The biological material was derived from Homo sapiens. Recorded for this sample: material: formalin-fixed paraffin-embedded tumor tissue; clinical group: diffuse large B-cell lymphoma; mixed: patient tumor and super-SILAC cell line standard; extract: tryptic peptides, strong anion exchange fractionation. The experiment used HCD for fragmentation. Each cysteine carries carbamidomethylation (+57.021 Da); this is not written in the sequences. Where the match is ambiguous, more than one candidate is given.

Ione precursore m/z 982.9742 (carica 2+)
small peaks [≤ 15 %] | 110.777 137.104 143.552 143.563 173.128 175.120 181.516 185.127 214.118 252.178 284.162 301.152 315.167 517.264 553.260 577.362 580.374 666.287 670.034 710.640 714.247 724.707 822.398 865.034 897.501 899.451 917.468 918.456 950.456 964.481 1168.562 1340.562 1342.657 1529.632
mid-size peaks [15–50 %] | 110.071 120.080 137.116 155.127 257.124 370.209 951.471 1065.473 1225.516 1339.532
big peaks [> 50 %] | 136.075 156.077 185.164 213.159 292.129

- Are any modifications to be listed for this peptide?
  No reportable modification.

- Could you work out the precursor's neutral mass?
  From (m/z − 1.00728) × 2 we get 1963.934 Da.

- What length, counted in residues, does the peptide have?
  Residues: 17.

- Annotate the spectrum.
  y1: 156.077
y2: 257.124
y3: 370.209
y7: 822.398
y8: 950.456
y10: 1225.516
b2: 213.159
a2: 185.164
int VN: 214.118
int VNS: 301.152
int NSL: 315.167
H immonium: 110.071
Y immonium: 136.075

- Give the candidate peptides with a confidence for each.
  VLVNSLNCDQSTTYLTH
P(correct): 99%